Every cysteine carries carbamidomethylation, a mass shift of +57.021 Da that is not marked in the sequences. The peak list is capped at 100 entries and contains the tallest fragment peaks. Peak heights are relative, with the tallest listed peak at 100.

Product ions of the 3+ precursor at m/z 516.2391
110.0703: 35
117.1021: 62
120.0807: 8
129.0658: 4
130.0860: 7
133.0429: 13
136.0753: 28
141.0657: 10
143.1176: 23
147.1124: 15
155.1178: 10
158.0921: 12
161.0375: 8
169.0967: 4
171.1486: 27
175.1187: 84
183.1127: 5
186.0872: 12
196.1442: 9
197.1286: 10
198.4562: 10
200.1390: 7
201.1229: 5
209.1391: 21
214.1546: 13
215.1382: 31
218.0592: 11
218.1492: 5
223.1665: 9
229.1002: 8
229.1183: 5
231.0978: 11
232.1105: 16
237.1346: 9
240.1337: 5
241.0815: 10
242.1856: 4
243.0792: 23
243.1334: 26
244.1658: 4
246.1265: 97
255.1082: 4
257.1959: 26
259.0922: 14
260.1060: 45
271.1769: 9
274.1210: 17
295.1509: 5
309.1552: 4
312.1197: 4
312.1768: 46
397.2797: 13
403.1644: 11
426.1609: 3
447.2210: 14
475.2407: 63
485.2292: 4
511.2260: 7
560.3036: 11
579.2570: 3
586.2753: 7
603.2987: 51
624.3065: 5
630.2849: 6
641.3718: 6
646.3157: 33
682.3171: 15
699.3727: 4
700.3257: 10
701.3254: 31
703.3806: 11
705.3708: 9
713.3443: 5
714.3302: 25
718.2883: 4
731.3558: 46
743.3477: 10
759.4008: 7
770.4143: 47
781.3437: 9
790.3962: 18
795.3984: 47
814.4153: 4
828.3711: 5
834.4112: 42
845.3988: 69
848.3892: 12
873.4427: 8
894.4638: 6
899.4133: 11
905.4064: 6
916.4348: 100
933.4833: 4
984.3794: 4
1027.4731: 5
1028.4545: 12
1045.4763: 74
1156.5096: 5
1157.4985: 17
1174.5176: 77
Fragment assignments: y1+ +R at 175.12, y2+ +H at 312.18, y3+ +Y at 475.24, y4+ +Q at 603.30, y5+ +Q at 731.36, y6+ +N at 845.40, y7+ +A at 916.43, y8+ +E at 1045.48, y9+ +E at 1174.52, b2+ +VC at 260.11, y1-NH3+ at 158.09, y2-NH3+ at 295.15, y4-NH3+ at 586.28, y5-NH3+ at 714.33, y6-NH3+ at 828.37, y7-NH3+ at 899.41, y8-H2O+ at 1027.47, y8-NH3+ at 1028.45, y9-H2O+ at 1156.51, y9-NH3+ at 1157.50, a2+ at 232.11, int(AN) at 186.09, int(IE-CO) at 215.14, int(EE-CO) at 231.10, int(EE-H2O) at 241.08, int(IE) at 243.13, int(CI-CO) at 246.13, int(EE) at 259.09, int(CI) at 274.12, int(CIE) at 403.16, immonium H at 110.07, immonium C(cam) at 133.04, immonium Y at 136.08
Rank 1: VCIEEANQQYHR
Probability correct: 99%
Could also be: none
Elemental formula: C64H99N21O22S
Intensity explained: 57%
Backbone bonds with an ion: 10 of 11
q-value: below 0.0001
Protein: NADH dehydrogenase [ubiquinone] 1 beta subcomplex subunit 10 (G4VK46)
Taxon: Schistosoma mansoni
Neutral mass: 1545.695 Da
Order taken from the database: V1-C2

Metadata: Taxon: Schistosoma mansoni. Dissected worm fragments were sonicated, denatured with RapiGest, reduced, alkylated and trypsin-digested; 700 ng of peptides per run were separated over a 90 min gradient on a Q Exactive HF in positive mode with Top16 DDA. The protease here was trypsin. MS/MS acquired on Q Exactive HF.